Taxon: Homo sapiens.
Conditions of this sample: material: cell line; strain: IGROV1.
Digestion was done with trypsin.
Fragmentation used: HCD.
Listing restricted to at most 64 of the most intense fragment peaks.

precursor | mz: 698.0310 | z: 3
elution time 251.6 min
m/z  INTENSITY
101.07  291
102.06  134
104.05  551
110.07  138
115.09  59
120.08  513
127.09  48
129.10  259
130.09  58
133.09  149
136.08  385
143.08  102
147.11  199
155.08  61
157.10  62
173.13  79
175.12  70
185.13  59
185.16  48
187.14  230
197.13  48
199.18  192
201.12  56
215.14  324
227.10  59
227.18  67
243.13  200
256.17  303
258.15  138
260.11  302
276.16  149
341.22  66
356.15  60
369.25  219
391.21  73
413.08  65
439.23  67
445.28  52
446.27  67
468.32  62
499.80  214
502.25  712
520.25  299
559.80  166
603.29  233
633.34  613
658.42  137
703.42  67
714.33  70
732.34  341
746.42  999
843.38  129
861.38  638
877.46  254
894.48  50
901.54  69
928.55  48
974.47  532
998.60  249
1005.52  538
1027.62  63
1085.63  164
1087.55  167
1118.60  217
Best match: [+43.0058]-PLHELIMQLLEETPEEK
Certainty: firm
Mods: carbamylation on the N-terminus
Explained intensity: 69%
Backbone bonds with an ion: 12 of 16
Observed mass: 2091.071 Da
Order taken from the database: P1-H3, E12-T13, P14-E15
Assignments:
101.07,imm. Q
102.06,imm. E
104.05,imm. M
110.07,imm. H
129.10,y1-18
130.09,y1-17
147.11,y1
199.18,int LI-28
215.14,int EL-28
227.10,int PE
227.18,int LI
243.13,int EL
258.15,y2-18
260.11,int MQ
276.16,y2
356.15,int PEE
391.21,b3
439.23,b7^2
502.25,y4
520.25,b4
559.80,b9^2
633.34,b5
714.33,y6-18
732.34,y6
746.42,b6
843.38,y7-18
861.38,y7
877.46,b7
974.47,y8
1005.52,b8
1087.55,y9
1118.60,b9